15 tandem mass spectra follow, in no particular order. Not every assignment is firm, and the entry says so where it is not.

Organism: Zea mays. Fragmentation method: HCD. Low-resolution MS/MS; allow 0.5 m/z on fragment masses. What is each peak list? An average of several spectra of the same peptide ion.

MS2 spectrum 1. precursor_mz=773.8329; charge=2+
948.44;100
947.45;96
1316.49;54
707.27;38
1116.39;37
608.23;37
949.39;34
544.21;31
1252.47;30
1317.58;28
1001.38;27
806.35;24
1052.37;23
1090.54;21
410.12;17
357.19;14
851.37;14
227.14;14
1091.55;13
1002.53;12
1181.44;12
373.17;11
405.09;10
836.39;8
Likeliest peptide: MVAEDMYVM(+15.99)AADGK
How sure: probable, 90%
Explained intensity: 35%
Order not fixed by the main ion series: M1-V2, A3-E4, M6-Y7, M9-K14
Assignments:
948.44;100 none
947.45;96 none
1316.49;54 y12
707.27;38 y7
1116.39;37 y10
608.23;37 y6
949.39;34 none
544.21;31 none
1252.47;30 none
1317.58;28 y12 isotope
1001.38;27 y9
806.35;24 none
1052.37;23 none
1090.54;21 none
410.12;17 none
357.19;14 none
851.37;14 none
227.14;14 none
1091.55;13 none
1002.53;12 y9 isotope
1181.44;12 none
373.17;11 y4-NH3
405.09;10 none
836.39;8 none

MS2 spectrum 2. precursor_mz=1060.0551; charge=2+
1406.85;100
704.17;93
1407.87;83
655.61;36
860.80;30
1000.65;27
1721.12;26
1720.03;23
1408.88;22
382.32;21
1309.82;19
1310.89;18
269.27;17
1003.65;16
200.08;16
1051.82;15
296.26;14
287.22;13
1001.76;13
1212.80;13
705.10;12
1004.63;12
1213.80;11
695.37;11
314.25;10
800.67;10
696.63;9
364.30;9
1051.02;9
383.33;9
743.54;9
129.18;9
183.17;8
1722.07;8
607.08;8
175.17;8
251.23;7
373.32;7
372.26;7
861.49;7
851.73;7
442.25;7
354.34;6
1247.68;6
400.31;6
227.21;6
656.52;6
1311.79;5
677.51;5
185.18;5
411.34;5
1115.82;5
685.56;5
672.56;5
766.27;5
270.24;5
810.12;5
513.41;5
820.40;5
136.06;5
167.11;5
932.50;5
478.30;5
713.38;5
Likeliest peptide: QASLPSEPPPDAEGAVTVVVR
How sure: secure, 99%
Explained intensity: 74%
Order not fixed by the main ion series: Q1-A2, P5-E7, A12-E13, V16-V18
Assignments:
1406.85;100 y14
704.17;93 y14²⁺
1407.87;83 y14 isotope
655.61;36 y13²⁺
860.80;30 y17²⁺
1000.65;27 y10
1721.12;26 y17 isotope
1720.03;23 y17
1408.88;22 none
382.32;21 b4-H2O
1309.82;19 y13
1310.89;18 y13 isotope
269.27;17 b3-H2O
1003.65;16 none
200.08;16 b2
1051.82;15 none
296.26;14 none
287.22;13 b3
1001.76;13 y10 isotope
1212.80;13 y12
705.10;12 none
1004.63;12 b10
1213.80;11 y12 isotope
695.37;11 b7-H2O
314.25;10 none
800.67;10 y8
696.63;9 none
364.30;9 none
1051.02;9 p-H2O²⁺
383.33;9 none
743.54;9 y7
129.18;9 none
183.17;8 b2-NH3
1722.07;8 none
607.08;8 y12²⁺
175.17;8 y1
251.23;7 none
373.32;7 y3
372.26;7 a4
861.49;7 none
851.73;7 y17-H2O²⁺
442.25;7 none
354.34;6 none
1247.68;6 none
400.31;6 b4
227.21;6 none
656.52;6 none
1311.79;5 none
677.51;5 none
185.18;5 none
411.34;5 none
1115.82;5 y11
685.56;5 a7
672.56;5 y6
766.27;5 none
270.24;5 none
810.12;5 none
513.41;5 none
820.40;5 none
136.06;5 none
167.11;5 none
932.50;5 none
478.30;5 none
713.38;5 b7

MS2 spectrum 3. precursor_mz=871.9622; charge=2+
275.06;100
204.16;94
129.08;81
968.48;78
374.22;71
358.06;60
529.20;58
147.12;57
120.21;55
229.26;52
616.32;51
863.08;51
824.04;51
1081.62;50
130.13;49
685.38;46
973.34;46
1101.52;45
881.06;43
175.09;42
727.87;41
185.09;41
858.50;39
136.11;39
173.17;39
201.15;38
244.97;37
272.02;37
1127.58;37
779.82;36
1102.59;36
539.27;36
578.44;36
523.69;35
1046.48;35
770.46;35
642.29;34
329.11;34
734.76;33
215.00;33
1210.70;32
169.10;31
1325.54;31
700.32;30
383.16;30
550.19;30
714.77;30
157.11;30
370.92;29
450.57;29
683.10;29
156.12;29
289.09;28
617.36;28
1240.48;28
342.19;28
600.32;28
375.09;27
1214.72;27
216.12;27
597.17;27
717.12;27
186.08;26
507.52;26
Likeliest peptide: PSSQELKDEILEVAGK
How sure: secure, 99%
Explained intensity: 39%
Order not fixed by the main ion series: P1-S2, Q4-E5, E9-I10
Assignments:
275.06;100 y3
204.16;94 y2
129.08;81 y1-H2O
968.48;78 none
374.22;71 y4
358.06;60 none
529.20;58 b5
147.12;57 y1
120.21;55 none
229.26;52 none
616.32;51 y6
863.08;51 p-H2O²⁺
824.04;51 none
1081.62;50 none
130.13;49 none
685.38;46 none
973.34;46 none
1101.52;45 y10
881.06;43 none
175.09;42 none
727.87;41 none
185.09;41 b2
858.50;39 y8
136.11;39 none
173.17;39 none
201.15;38 none
244.97;37 none
272.02;37 b3
1127.58;37 b10
779.82;36 y14²⁺
1102.59;36 y10 isotope
539.27;36 none
578.44;36 none
523.69;35 none
1046.48;35 none
770.46;35 b7
642.29;34 b6
329.11;34 none
734.76;33 none
215.00;33 none
1210.70;32 none
169.10;31 none
1325.54;31 none
700.32;30 none
383.16;30 b4-NH3
550.19;30 none
714.77;30 none
157.11;30 a2
370.92;29 none
450.57;29 none
683.10;29 none
156.12;29 none
289.09;28 none
617.36;28 none
1240.48;28 b11
342.19;28 none
600.32;28 none
375.09;27 none
1214.72;27 y11
216.12;27 none
597.17;27 none
717.12;27 none
186.08;26 none
507.52;26 none

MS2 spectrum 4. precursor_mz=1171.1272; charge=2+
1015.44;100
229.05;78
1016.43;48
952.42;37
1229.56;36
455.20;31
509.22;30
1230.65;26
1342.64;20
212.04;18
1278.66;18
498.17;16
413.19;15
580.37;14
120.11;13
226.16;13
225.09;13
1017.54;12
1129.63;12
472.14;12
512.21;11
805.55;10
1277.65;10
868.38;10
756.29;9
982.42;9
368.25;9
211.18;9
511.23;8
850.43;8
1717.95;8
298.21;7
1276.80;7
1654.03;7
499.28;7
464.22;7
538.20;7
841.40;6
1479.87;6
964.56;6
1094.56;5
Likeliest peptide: NNILAVSSSLITLPQM(+15.99)YYGIK
How sure: probable, 90%
Explained intensity: 60%
Order not fixed by the main ion series: A5-L10, T12-L13, P14-K21
Assignments:
1015.44;100 y8
229.05;78 b2
1016.43;48 y8 isotope
952.42;37 none
1229.56;36 y10
455.20;31 b4
509.22;30 b5-NH3
1230.65;26 y10 isotope
1342.64;20 y11
212.04;18 b2-NH3
1278.66;18 none
498.17;16 a5
413.19;15 none
580.37;14 none
120.11;13 none
226.16;13 none
225.09;13 none
1017.54;12 none
1129.63;12 none
472.14;12 none
512.21;11 none
805.55;10 none
1277.65;10 none
868.38;10 b9-H2O
756.29;9 none
982.42;9 b10-NH3
368.25;9 none
211.18;9 b2-H2O
511.23;8 none
850.43;8 none
1717.95;8 none
298.21;7 none
1276.80;7 none
1654.03;7 none
499.28;7 none
464.22;7 none
538.20;7 none
841.40;6 none
1479.87;6 none
964.56;6 none
1094.56;5 b11-H2O

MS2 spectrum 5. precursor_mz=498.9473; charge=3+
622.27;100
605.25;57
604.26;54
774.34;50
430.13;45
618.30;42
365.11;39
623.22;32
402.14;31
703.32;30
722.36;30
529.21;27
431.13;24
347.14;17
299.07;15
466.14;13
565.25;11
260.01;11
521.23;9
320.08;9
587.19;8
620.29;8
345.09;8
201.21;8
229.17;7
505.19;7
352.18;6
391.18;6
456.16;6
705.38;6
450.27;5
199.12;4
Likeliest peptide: QHVTVGVVGGSDLVK
How sure: probable, 90%
Explained intensity: 63%
Order not fixed by the main ion series: Q1-V3, V8-G9, G10-K15
Assignments:
622.27;100 b6
605.25;57 b6-NH3
604.26;54 b6-H2O
774.34;50 y8
430.13;45 none
618.30;42 y6
365.11;39 b3
623.22;32 b6 isotope
402.14;31 none
703.32;30 b7-H2O
722.36;30 none
529.21;27 none
431.13;24 none
347.14;17 b3-H2O
299.07;15 none
466.14;13 b4
565.25;11 b5
260.01;11 none
521.23;9 none
320.08;9 none
587.19;8 none
620.29;8 none
345.09;8 none
201.21;8 none
229.17;7 y2-NH3
505.19;7 none
352.18;6 b7-H2O²⁺
391.18;6 none
456.16;6 none
705.38;6 none
450.27;5 none
199.12;4 none

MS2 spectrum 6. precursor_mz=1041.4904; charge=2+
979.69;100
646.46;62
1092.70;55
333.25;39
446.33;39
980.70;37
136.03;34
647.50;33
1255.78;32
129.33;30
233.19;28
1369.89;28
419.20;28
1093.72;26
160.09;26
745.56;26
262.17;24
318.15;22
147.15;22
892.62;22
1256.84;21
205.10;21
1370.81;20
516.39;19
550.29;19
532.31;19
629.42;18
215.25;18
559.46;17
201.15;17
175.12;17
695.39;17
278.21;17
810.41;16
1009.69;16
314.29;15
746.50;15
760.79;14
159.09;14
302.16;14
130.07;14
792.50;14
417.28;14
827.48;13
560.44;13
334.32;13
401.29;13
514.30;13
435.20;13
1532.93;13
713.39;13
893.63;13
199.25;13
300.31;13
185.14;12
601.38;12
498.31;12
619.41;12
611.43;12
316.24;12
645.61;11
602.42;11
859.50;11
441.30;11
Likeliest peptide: MTSDDYNYISFVSLLADK
How sure: secure, 99%
Explained intensity: 68%
Order not fixed by the main ion series: M1-T2, S3-D4
Assignments:
979.69;100 y9
646.46;62 y6
1092.70;55 y10
333.25;39 y3
446.33;39 y4
980.70;37 y9 isotope
136.03;34 immonium Y
647.50;33 y6 isotope
1255.78;32 y11
129.33;30 none
233.19;28 b2
1369.89;28 y12
419.20;28 none
1093.72;26 y10 isotope
160.09;26 none
745.56;26 y7
262.17;24 y2
318.15;22 none
147.15;22 y1
892.62;22 y8
1256.84;21 y11 isotope
205.10;21 a2
1370.81;20 y12 isotope
516.39;19 none
550.29;19 b5
532.31;19 b5-H2O
629.42;18 y6-NH3
215.25;18 b2-H2O
559.46;17 y5
201.15;17 none
175.12;17 none
695.39;17 b6-H2O
278.21;17 none
810.41;16 b7-NH3
1009.69;16 none
314.29;15 none
746.50;15 y7 isotope
760.79;14 none
159.09;14 none
302.16;14 b3-H2O
130.07;14 y1-NH3
792.50;14 none
417.28;14 b4-H2O
827.48;13 b7
560.44;13 none
334.32;13 none
401.29;13 none
514.30;13 none
435.20;13 b4
1532.93;13 y13
713.39;13 b6
893.63;13 y8 isotope
199.25;13 none
300.31;13 none
185.14;12 none
601.38;12 none
498.31;12 none
619.41;12 none
611.43;12 none
316.24;12 y3-NH3
645.61;11 none
602.42;11 none
859.50;11 none
441.30;11 none

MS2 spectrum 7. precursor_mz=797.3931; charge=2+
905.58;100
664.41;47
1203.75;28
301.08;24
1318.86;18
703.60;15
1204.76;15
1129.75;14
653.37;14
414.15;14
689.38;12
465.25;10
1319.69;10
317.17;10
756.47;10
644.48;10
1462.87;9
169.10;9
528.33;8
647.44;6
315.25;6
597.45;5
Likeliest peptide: MGSN(+0.98)GQLIQDTLSTK
How sure: favoured, 80%
Next best: MGSNGQ(+0.98)LIQDTLSTK, outside chance, 10%
Too few site-determining ions to place the modification firmly.
Assignments (top candidate):
905.58;100 y8
664.41;47 y6
1203.75;28 y11
301.08;24 none
1318.86;18 y12
703.60;15 y13²⁺
1204.76;15 y11 isotope
1129.75;14 y10-NH3
653.37;14 none
414.15;14 none
689.38;12 b7
465.25;10 none
1319.69;10 y12 isotope
317.17;10 y3-H2O
756.47;10 none
644.48;10 none
1462.87;9 y14
169.10;9 none
528.33;8 none
647.44;6 y6-NH3
315.25;6 none
597.45;5 none

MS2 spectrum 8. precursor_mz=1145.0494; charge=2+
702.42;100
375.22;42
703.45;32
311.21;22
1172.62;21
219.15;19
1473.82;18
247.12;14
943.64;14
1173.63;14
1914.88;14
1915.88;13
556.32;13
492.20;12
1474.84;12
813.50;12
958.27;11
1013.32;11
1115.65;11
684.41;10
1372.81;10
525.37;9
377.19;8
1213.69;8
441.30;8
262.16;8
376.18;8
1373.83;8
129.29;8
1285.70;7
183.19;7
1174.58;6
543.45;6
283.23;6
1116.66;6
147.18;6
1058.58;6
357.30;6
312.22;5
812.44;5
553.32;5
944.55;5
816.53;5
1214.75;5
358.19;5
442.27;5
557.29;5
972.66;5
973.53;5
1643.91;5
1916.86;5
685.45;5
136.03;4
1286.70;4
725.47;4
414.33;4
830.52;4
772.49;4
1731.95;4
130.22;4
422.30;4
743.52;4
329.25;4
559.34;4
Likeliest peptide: M(+15.99)VQPSSGITSLGGDLQPLDDDK
How sure: secure, 99%
Explained intensity: 70%
Order not fixed by the main ion series: M1-V2, P4-S5, G7-I8, P17-L18
Assignments:
702.42;100 y6
375.22;42 b3
703.45;32 none
311.21;22 none
1172.62;21 y11
219.15;19 a2
1473.82;18 y14
247.12;14 b2
943.64;14 y8
1173.63;14 y11 isotope
1914.88;14 y19
1915.88;13 y19 isotope
556.32;13 none
492.20;12 y4
1474.84;12 y14 isotope
813.50;12 y7-NH3 or y16-H2O²⁺
958.27;11 y19²⁺
1013.32;11 y20-H2O²⁺
1115.65;11 y10
684.41;10 y6-H2O
1372.81;10 y13
525.37;9 none
377.19;8 y3
1213.69;8 b13-H2O
441.30;8 none
262.16;8 y2
376.18;8 b3 isotope
1373.83;8 y13 isotope
129.29;8 y1-H2O
1285.70;7 y12
183.19;7 none
1174.58;6 none
543.45;6 none
283.23;6 none
1116.66;6 y10 isotope
147.18;6 y1
1058.58;6 y9
357.30;6 b3-H2O
312.22;5 none
812.44;5 y7-H2O
553.32;5 none
944.55;5 y8 isotope
816.53;5 b8
1214.75;5 none
358.19;5 none
442.27;5 none
557.29;5 none
972.66;5 none
973.53;5 none
1643.91;5 y16
1916.86;5 none
685.45;5 none
136.03;4 none
1286.70;4 y12 isotope
725.47;4 none
414.33;4 none
830.52;4 y7
772.49;4 none
1731.95;4 none
130.22;4 none
422.30;4 none
743.52;4 none
329.25;4 none
559.34;4 b5

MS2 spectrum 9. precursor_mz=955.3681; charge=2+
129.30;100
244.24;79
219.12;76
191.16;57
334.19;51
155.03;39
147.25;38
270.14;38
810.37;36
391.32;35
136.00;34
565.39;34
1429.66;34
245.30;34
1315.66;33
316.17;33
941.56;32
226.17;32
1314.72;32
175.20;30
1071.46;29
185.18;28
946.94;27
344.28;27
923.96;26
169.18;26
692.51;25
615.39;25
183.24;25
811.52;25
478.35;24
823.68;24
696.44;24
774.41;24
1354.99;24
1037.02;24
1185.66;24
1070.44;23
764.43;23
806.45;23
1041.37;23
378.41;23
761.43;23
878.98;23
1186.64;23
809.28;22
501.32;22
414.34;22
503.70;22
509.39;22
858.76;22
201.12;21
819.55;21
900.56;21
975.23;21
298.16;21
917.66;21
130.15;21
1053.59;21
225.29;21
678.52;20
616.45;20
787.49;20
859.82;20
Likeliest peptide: M(+15.99)ADFDEDEMNMSSFPK
How sure: secure, 99%
Explained intensity: 37%
Order not fixed by the main ion series: M1-A2
Assignments:
129.30;100 none
244.24;79 y2
219.12;76 b2
191.16;57 a2
334.19;51 b3
155.03;39 none
147.25;38 y1
270.14;38 none
810.37;36 y7
391.32;35 y3
136.00;34 none
565.39;34 y5
1429.66;34 y12
245.30;34 none
1315.66;33 none
316.17;33 b3-H2O
941.56;32 y8
226.17;32 y2-H2O
1314.72;32 y11
175.20;30 none
1071.46;29 none
185.18;28 none
946.94;27 none
344.28;27 none
923.96;26 none
169.18;26 none
692.51;25 none
615.39;25 none
183.24;25 none
811.52;25 none
478.35;24 y4
823.68;24 none
696.44;24 y6
774.41;24 none
1354.99;24 none
1037.02;24 none
1185.66;24 y10
1070.44;23 y9
764.43;23 none
806.45;23 none
1041.37;23 none
378.41;23 none
761.43;23 none
878.98;23 none
1186.64;23 none
809.28;22 none
501.32;22 none
414.34;22 none
503.70;22 none
509.39;22 none
858.76;22 none
201.12;21 b2-H2O
819.55;21 none
900.56;21 none
975.23;21 none
298.16;21 none
917.66;21 none
130.15;21 none
1053.59;21 y9-NH3
225.29;21 none
678.52;20 none
616.45;20 none
787.49;20 none
859.82;20 none

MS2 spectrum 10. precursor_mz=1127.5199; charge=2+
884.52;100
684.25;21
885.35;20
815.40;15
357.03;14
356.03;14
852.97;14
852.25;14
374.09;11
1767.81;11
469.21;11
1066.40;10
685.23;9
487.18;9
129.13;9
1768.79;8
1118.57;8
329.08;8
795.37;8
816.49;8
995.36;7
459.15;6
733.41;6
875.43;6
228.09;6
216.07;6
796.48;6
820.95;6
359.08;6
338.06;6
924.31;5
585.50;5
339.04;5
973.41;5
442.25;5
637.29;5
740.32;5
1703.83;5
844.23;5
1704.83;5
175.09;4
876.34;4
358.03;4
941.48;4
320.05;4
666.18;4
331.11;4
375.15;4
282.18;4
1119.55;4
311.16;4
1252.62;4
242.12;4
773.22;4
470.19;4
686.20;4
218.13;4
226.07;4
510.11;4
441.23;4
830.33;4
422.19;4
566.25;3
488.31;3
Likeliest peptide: QSSALPPSM(+15.99)SSVAAEGTGSTMNK
How sure: probable, 90%
Explained intensity: 50%
Order not fixed by the main ion series: Q1-S2, S3-A4, P6-S10, S11-V12, G16-T17, G18-K23
Assignments:
884.52;100 y18²⁺
684.25;21 none
885.35;20 none
815.40;15 none
357.03;14 b4-NH3
356.03;14 b4-H2O
852.97;14 none
852.25;14 none
374.09;11 b4
1767.81;11 y18
469.21;11 b5-H2O
1066.40;10 y11
685.23;9 none
487.18;9 b5
129.13;9 y1-H2O
1768.79;8 y18 isotope
1118.57;8 p-H2O²⁺
329.08;8 none
795.37;8 y8
816.49;8 none
995.36;7 y10
459.15;6 a5
733.41;6 none
875.43;6 none
228.09;6 none
216.07;6 b2
796.48;6 none
820.95;6 none
359.08;6 none
338.06;6 none
924.31;5 y9
585.50;5 none
339.04;5 none
973.41;5 none
442.25;5 none
637.29;5 y6
740.32;5 a8
1703.83;5 none
844.23;5 none
1704.83;5 none
175.09;4 none
876.34;4 none
358.03;4 b4-NH3 isotope
941.48;4 none
320.05;4 none
666.18;4 none
331.11;4 none
375.15;4 none
282.18;4 none
1119.55;4 none
311.16;4 none
1252.62;4 y13
242.12;4 none
773.22;4 none
470.19;4 none
686.20;4 none
218.13;4 none
226.07;4 none
510.11;4 none
441.23;4 none
830.33;4 none
422.19;4 none
566.25;3 b6-H2O
488.31;3 b5 isotope

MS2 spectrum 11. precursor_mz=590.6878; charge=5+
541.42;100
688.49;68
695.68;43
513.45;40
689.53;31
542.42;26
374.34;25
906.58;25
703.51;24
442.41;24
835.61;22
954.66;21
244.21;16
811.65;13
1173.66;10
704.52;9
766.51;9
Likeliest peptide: REIAAFFAHATHETGHFC(+57.02)YISEINK
How sure: probable, 90%
Explained intensity: 94%
Order not fixed by the main ion series: R1-A5, H9-H16, F17-C18, I20-E22, I23-K25
Assignments:
541.42;100 b5
688.49;68 b6
695.68;43 b18³⁺
513.45;40 a5 or b9-H2O²⁺
689.53;31 b6 isotope
542.42;26 b5 isotope
374.34;25 y3
906.58;25 b8
703.51;24 y6
442.41;24 a4
835.61;22 b7
954.66;21 none
244.21;16 y2-NH3
811.65;13 b15-H2O²⁺
1173.66;10 y9
704.52;9 y6 isotope
766.51;9 none

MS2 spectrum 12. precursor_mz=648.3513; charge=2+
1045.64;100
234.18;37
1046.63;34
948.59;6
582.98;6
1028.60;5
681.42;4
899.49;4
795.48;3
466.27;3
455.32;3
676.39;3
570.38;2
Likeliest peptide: LHPGTNLSELSK
How sure: probable, 90%
Explained intensity: 91%
Order not fixed by the main ion series: L1-H2, G4-N6, L7-L10, S11-K12
Assignments:
1045.64;100 y10
234.18;37 y2
1046.63;34 y10 isotope
948.59;6 y9
582.98;6 y11-H2O²⁺
1028.60;5 y10-NH3
681.42;4 none
899.49;4 none
795.48;3 none
466.27;3 none
455.32;3 none
676.39;3 y6
570.38;2 none

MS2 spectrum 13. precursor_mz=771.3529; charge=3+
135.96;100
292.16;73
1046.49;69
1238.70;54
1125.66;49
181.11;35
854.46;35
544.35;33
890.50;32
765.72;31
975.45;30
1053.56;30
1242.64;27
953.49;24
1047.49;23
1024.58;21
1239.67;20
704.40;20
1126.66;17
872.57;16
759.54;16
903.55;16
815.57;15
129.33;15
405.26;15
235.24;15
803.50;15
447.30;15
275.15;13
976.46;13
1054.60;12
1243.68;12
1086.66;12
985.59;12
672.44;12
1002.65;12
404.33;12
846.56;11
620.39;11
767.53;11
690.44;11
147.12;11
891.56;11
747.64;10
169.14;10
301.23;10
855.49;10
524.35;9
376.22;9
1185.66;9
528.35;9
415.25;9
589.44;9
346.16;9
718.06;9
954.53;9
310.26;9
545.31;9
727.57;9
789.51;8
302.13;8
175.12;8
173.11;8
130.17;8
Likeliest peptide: QYTFEGHEAPVYSVC(+57.02)PHYK
How sure: secure, 99%
Explained intensity: 41%
Order not fixed by the main ion series: Q1-Y2, T3-V11
Assignments:
135.96;100 immonium Y
292.16;73 b2
1046.49;69 none
1238.70;54 none
1125.66;49 none
181.11;35 none
854.46;35 none
544.35;33 y4
890.50;32 y7
765.72;31 p-H2O³⁺
975.45;30 b8-NH3
1053.56;30 y8
1242.64;27 b11-NH3
953.49;24 none
1047.49;23 none
1024.58;21 none
1239.67;20 none
704.40;20 y5
1126.66;17 none
872.57;16 none
759.54;16 none
903.55;16 none
815.57;15 none
129.33;15 none
405.26;15 none
235.24;15 none
803.50;15 y6
447.30;15 y3
275.15;13 b2-NH3
976.46;13 b8-NH3 isotope
1054.60;12 y8 isotope
1243.68;12 b11-NH3 isotope
1086.66;12 none
985.59;12 none
672.44;12 none
1002.65;12 none
404.33;12 none
846.56;11 none
620.39;11 none
767.53;11 none
690.44;11 none
147.12;11 y1
891.56;11 y7 isotope
747.64;10 none
169.14;10 none
301.23;10 none
855.49;10 none
524.35;9 none
376.22;9 b3-NH3
1185.66;9 none
528.35;9 none
415.25;9 none
589.44;9 none
346.16;9 none
718.06;9 none
954.53;9 none
310.26;9 y2
545.31;9 y4 isotope
727.57;9 none
789.51;8 none
302.13;8 none
175.12;8 none
173.11;8 none
130.17;8 none

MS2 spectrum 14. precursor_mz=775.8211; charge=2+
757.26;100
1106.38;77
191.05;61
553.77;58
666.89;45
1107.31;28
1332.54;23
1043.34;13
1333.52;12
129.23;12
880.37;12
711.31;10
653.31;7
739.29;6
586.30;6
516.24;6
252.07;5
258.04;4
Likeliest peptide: M(+15.99)APEPEDDIM(+15.99)NEK
How sure: probable, 90%
Explained intensity: 70%
Order not fixed by the main ion series: M1-A2, P3-E4, P5-E6, D7-K13
Assignments:
757.26;100 none
1106.38;77 y9
191.05;61 a2
553.77;58 y9²⁺
666.89;45 y11²⁺
1107.31;28 y9 isotope
1332.54;23 y11
1043.34;13 none
1333.52;12 y11 isotope
129.23;12 y1-H2O
880.37;12 y7
711.31;10 none
653.31;7 b6-H2O
739.29;6 none
586.30;6 none
516.24;6 none
252.07;5 none
258.04;4 y2-H2O

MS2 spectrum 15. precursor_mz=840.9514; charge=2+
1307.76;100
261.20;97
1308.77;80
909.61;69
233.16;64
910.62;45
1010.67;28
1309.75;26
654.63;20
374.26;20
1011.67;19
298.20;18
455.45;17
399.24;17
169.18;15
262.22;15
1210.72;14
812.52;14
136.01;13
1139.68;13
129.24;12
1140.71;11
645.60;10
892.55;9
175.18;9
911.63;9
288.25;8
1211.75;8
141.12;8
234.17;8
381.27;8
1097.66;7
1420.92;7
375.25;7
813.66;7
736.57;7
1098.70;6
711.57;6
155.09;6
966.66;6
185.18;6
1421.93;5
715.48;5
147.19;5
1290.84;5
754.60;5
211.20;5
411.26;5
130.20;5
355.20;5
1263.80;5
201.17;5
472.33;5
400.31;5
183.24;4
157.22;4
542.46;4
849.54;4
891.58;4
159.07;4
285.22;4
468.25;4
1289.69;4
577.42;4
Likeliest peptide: PYLPAETPPGLQELR
How sure: secure, 99%
Explained intensity: 76%
Order not fixed by the main ion series: P1-Y2, G10-E13
Assignments:
1307.76;100 y12
261.20;97 b2
1308.77;80 y12 isotope
909.61;69 y8
233.16;64 a2
910.62;45 y8 isotope
1010.67;28 y9
1309.75;26 none
654.63;20 y12²⁺
374.26;20 b3
1011.67;19 y9 isotope
298.20;18 none
455.45;17 y8²⁺
399.24;17 y3-H2O
169.18;15 none
262.22;15 none
1210.72;14 y11
812.52;14 y7
136.01;13 immonium Y
1139.68;13 y10
129.24;12 none
1140.71;11 y10 isotope
645.60;10 y12-H2O²⁺
892.55;9 y8-NH3
175.18;9 y1
911.63;9 none
288.25;8 y2
1211.75;8 y11 isotope
141.12;8 none
234.17;8 none
381.27;8 none
1097.66;7 none
1420.92;7 y13
375.25;7 b3 isotope
813.66;7 y7 isotope
736.57;7 none
1098.70;6 none
711.57;6 none
155.09;6 none
966.66;6 b9
185.18;6 none
1421.93;5 y13 isotope
715.48;5 y6
147.19;5 none
1290.84;5 y12-NH3
754.60;5 none
211.20;5 none
411.26;5 none
130.20;5 none
355.20;5 none
1263.80;5 none
201.17;5 none
472.33;5 none
400.31;5 none
183.24;4 none
157.22;4 y1-H2O
542.46;4 b5
849.54;4 none
891.58;4 y8-H2O
159.07;4 none
285.22;4 none
468.25;4 none
1289.69;4 y12-H2O
577.42;4 none